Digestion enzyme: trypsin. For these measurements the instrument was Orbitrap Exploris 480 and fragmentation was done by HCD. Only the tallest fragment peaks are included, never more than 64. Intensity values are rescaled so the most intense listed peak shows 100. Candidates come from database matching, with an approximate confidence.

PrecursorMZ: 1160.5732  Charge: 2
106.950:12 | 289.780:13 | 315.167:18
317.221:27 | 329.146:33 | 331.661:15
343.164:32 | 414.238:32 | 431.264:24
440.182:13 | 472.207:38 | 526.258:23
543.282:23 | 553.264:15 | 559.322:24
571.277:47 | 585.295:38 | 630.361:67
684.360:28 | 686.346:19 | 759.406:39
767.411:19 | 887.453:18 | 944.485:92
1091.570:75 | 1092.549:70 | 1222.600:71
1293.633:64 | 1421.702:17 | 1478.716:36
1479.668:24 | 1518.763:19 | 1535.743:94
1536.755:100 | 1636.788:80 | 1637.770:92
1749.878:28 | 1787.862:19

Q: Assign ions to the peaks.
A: 317.221: y3, 431.264: y4, 559.322: y5, 630.361: y6, 759.406: y7, 887.453: y8, 944.485: y9, 1091.570: y10, 1222.600: y11, 1293.633: y12, 1421.702: y13, 1478.716: y14, 1535.743: y15, 1636.788: y16, 1749.878: y17, 329.146: b4, 571.277: b6, 684.360: b7, 414.238: y4-NH3, 553.264: b6-H2O, 543.282: a6, 343.164: internal GGDL, 1536.755: y15 iso1

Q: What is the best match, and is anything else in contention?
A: VGGDLELTGGQAMFGQEAQNGIK [near certain, 99%]

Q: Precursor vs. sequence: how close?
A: By calculation the m/z is 1160.5655, which means an error of +6.6 ppm.

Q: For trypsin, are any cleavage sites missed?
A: None were missed.

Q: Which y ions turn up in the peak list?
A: y3, y4, y5, y6, y7, y8, y9, y10, y11, y12, y13, y14, y15, y16 and y17.

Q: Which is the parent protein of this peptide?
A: Extracellular ligand-binding receptor (DEACI_0435, A0A8S0XAH4), residues 38 to 60.